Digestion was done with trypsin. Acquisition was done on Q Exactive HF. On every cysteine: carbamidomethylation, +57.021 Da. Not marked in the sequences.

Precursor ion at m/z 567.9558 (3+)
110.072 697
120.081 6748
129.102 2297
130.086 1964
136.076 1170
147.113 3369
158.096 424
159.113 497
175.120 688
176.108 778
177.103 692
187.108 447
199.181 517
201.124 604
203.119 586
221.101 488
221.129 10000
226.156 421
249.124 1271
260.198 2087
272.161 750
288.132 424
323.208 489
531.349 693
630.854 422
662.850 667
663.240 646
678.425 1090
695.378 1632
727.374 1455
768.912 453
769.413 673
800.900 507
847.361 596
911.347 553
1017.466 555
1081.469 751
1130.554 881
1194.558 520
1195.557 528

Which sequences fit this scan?
TFEDRM[+15.9949]DLFSALIK
Reliability: almost certain

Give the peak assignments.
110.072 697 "?"
120.081 6748 "Imm-F"
129.102 2297 "y1-H2O"
130.086 1964 "y1-NH3"
136.076 1170 "?"
147.113 3369 "y1"
158.096 424 "?"
159.113 497 "?"
175.120 688 "?"
176.108 778 "?"
177.103 692 "?"
187.108 447 "?"
199.181 517 "?"
201.124 604 "?"
203.119 586 "?"
221.101 488 "?"
221.129 10000 "a2"
226.156 421 "?"
249.124 1271 "b2"
260.198 2087 "y2"
272.161 750 "internal-SAL"
288.132 424 "?"
323.208 489 "?"
531.349 693 "y5"
630.854 422 "y11-CH4SO++"
662.850 667 "y11++"
663.240 646 "?"
678.425 1090 "y6"
695.378 1632 "?"
727.374 1455 "y12++"
768.912 453 "?"
769.413 673 "?"
800.900 507 "y13++"
847.361 596 "b7-CH4SO"
911.347 553 "b7"
1017.466 555 "?"
1081.469 751 "?"
1130.554 881 "?"
1194.558 520 "?"
1195.557 528 "?"